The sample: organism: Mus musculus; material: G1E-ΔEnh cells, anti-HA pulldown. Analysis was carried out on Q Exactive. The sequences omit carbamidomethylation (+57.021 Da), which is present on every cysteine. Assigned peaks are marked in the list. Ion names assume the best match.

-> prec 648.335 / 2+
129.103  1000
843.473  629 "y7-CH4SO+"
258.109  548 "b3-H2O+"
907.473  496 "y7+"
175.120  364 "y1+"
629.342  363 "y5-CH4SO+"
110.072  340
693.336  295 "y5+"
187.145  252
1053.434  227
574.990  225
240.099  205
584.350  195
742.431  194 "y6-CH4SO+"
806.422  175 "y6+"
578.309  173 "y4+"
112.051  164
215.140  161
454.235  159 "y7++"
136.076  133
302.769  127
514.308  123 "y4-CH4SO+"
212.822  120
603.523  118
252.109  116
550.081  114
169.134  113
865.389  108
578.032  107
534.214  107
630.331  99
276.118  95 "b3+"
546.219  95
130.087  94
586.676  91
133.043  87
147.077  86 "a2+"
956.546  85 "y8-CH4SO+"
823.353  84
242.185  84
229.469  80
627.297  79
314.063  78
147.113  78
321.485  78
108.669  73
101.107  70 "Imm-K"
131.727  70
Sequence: SSTITIDQM[Oxidation]KR - 0.99
Theoretical neutral mass: 1294.6551 Da
Order not fixed by the main ion series: S1-T3, Q8-K10